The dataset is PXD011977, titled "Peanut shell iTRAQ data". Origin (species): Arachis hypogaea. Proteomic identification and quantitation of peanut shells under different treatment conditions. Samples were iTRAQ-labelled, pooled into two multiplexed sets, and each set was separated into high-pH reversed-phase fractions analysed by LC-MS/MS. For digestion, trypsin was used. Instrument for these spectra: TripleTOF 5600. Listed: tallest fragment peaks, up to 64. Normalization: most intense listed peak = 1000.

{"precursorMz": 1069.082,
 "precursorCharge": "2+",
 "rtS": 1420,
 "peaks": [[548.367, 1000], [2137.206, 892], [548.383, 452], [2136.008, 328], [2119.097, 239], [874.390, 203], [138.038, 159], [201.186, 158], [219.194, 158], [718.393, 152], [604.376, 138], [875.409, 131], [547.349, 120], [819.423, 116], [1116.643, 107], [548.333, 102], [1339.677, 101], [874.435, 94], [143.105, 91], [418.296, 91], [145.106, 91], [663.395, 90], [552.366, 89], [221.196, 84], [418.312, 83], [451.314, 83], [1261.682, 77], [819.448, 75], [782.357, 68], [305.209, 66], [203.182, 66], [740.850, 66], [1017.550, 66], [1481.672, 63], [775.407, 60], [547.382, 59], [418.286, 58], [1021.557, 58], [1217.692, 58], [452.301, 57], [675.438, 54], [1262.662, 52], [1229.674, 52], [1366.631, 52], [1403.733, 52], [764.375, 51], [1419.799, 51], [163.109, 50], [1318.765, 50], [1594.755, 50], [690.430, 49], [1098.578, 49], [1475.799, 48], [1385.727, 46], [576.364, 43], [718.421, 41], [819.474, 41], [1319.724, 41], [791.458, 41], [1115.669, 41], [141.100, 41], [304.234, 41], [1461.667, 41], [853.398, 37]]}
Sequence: (+304.21)-LEGNTPTVTWADPK(+304.21)
Confidence: high
Competing matches: nothing close
Modified residues: an iTRAQ 8-plex tag on the N-terminus and an iTRAQ 8-plex tag on K14 | Molecular formula: C82[13C]14H153N23[15N]2O29 | Monoisotopic mass: 2136.1676 Da | Explained intensity: 33% | Measured neutral mass: 2136.149 Da
Fragment matches:
548.367  y2
718.393  b4
604.376  b3
547.349  b2
1116.643  b8
418.296  b1
663.395  y3
451.314  y1
819.448  b5
305.209  whole tag
1017.550  b7
1021.557  y6
1217.692  b9
1403.733  b10
1419.799  y10
1318.765  y9
1098.578  b8-H2O
1385.727  b10-H2O
576.364  a3
791.458  a5